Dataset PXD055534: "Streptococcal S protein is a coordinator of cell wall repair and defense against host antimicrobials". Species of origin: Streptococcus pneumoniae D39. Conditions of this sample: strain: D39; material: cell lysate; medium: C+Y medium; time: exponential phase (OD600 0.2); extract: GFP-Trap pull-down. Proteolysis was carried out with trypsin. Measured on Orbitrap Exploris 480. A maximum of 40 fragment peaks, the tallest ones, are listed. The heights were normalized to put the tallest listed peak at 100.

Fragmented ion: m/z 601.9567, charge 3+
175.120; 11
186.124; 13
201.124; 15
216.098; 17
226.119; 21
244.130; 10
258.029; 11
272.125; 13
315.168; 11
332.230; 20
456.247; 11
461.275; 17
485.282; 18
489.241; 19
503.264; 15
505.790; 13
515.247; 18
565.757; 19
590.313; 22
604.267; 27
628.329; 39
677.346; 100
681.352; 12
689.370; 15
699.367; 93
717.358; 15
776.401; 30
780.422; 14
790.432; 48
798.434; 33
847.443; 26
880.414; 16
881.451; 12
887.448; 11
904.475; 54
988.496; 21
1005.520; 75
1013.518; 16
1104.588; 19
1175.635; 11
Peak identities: 175.120 = y1 +R, 489.241 = y5, 604.267 = y6 +D, 717.358 = y7 +L, 880.414 = y8 +Y
Peptide call: TTM[+15.9949]KYPSVYLDGEGAR (prob. 0.90)
Modified residues: oxidation on M3; Formula: C78H122N20O27S; Calculated mass: 1802.8509 Da; Precursor mass error: -1.5 ppm; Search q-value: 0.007; Measured neutral mass: 1802.848 Da